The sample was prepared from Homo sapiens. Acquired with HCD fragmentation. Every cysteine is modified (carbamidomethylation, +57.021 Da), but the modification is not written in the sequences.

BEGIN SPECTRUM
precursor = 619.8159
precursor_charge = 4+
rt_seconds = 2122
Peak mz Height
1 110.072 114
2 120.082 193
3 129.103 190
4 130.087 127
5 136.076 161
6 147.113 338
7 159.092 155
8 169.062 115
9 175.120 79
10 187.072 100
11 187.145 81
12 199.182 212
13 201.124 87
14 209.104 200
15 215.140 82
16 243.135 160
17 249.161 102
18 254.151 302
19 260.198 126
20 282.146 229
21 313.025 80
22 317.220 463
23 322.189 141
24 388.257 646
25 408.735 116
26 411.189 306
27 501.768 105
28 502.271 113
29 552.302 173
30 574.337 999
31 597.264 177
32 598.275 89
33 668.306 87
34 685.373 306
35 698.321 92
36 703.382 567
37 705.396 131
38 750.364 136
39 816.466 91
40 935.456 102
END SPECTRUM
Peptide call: [Acetyl]-GPDTSLKTMELMKEGLEWAGLK [probable, 90%]
Calculated mass: 2475.2389 Da
Error: -1.8 ppm
Backbone bonds with an ion: 8 of 21
Protein match: S-methylmethionine--homocysteine S-methyltransferase BHMT2 (BHMT2, Q9H2M3)
Position in protein: 211-232
Protein's organism: Homo sapiens
Residues whose order the peaks leave open: G1-K13, E14-G15
Matched peaks: 129.10 [y1-H2O], 130.09 [y1-NH3], 147.11 [y1], 159.09 [immonium W], 169.06 [internal EG-H2O], 187.07 [internal EG], 201.12 [internal SL], 215.14 [internal EL-CO], 243.14 [internal EL], 260.20 [y2], 317.22 [y3], 388.26 [y4], 408.74 [y7^2], 501.77 [y9^2], 502.27 [internal ELMK], 574.34 [y5], 685.37 [y6-H2O], 703.38 [y6], 816.47 [y7]